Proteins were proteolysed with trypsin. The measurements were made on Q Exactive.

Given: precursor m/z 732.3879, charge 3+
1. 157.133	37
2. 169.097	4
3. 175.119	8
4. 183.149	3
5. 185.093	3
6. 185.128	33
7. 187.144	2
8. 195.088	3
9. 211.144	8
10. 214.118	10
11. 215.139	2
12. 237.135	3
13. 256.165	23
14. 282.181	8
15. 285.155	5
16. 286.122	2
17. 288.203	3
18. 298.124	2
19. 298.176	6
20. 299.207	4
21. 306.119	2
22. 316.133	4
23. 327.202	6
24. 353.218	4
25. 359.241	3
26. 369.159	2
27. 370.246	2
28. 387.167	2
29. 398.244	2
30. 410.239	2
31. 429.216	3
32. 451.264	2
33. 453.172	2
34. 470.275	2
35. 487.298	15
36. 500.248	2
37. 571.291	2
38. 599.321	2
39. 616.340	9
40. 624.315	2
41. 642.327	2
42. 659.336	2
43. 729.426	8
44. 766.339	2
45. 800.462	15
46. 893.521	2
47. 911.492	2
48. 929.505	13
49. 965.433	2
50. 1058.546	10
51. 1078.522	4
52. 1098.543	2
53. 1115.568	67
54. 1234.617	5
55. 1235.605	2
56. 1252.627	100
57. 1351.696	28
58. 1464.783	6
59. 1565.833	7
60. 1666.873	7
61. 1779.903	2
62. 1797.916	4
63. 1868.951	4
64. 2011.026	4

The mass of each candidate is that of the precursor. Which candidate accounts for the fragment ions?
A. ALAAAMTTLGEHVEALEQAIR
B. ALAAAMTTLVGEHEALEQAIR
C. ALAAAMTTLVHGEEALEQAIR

Option C: ALAAAMTTLVHGEEALEQAIR.

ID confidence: confident
Marked peaks: 175.12 y1; 288.20 y2; 359.24 y3; 487.30 y4; 616.34 y5; 729.43 y6; 800.46 y7; 929.51 y8; 1058.55 y9; 1115.57 y10; 1252.63 y11; 1351.70 y12; 1464.78 y13; 1565.83 y14; 1666.87 y15; 1797.92 y16; 1868.95 y17; 2011.03 y19; 185.13 b2; 256.17 b3; 327.20 b4; 398.24 b5; 470.28 y4-NH3; 911.49 y8-H2O; 1098.54 y10-NH3; 1234.62 y11-H2O; 1235.61 y11-NH3; 1779.90 y16-H2O; 157.13 a2; 299.21 a4; 370.25 a5; 187.14 int TL-CO; 195.09 int HG; 214.12 int AAA; 215.14 int TL; 237.14 int VH; 451.26 int TLVH; 453.17 int HGEE